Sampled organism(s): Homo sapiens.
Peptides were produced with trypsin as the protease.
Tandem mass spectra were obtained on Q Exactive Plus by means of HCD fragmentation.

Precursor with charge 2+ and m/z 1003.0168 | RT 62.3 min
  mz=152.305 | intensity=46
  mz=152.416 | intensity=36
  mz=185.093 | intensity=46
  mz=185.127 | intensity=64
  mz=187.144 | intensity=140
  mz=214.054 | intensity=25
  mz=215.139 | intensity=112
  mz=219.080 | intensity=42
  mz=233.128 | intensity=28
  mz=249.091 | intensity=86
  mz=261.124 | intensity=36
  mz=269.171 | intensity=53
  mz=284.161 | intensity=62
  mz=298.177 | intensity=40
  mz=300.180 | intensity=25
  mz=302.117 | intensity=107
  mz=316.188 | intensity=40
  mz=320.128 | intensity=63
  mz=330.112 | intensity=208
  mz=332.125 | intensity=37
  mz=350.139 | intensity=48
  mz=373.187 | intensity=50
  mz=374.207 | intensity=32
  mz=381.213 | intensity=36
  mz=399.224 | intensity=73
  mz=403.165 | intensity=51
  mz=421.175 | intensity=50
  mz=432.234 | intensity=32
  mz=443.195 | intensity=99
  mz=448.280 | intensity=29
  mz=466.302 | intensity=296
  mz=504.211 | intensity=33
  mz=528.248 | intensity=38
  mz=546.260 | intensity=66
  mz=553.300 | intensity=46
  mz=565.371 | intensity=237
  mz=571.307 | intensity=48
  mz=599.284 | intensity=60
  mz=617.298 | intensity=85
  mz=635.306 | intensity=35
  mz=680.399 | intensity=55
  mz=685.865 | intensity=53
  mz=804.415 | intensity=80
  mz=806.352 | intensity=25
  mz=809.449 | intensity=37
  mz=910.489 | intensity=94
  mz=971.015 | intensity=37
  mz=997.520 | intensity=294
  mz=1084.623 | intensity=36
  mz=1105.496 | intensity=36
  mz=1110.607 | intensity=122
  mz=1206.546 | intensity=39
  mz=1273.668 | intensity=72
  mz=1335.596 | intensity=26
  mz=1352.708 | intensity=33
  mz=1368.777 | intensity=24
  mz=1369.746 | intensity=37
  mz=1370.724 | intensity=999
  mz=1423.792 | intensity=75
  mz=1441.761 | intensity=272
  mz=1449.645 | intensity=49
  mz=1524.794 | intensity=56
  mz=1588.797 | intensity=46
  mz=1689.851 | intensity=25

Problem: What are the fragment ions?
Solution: y1 at 185.127; a2 at 187.144; b2 at 215.139; internal M[Oxidation]A at 219.080; internal PY-28 at 233.128; internal TM[Oxidation] at 249.091; internal PY at 261.124; b3-18 at 298.177; internal TM[Oxidation]A-18 at 302.117; b3 at 316.188; internal TM[Oxidation]A at 320.128; internal TTM[Oxidation] at 350.139; internal PYL at 374.207; b4-18 at 399.224; internal TTM[Oxidation]A at 421.175; y4 at 466.302; b5-18 at 546.260; y5 at 565.371; b6-64 at 571.307; b6-18 at 617.298; b6 at 635.306; y6 at 680.399; y12^2 at 685.865; y7 at 809.449; y8 at 910.489; precursor-64^2 at 971.015; y9 at 997.520; y10 at 1110.607; y11 at 1273.668; y12-18 at 1352.708; y12 at 1370.724; y13 at 1441.761; y14-64 at 1524.794; y14 at 1588.797; y15 at 1689.851

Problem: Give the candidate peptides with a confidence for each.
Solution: TLTTM[Oxidation]APYLSTEDVPLAR[Label:13C(6)15N(4)]
Reliability: 99%

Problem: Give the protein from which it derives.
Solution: Importin-4 (IPO4, Q8TEX9), residues 183 to 200.

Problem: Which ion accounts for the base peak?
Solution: The signal at m/z 1370.724 corresponds to y12, namely the last 12 residues (PYLSTEDVPLAR), charge 1+.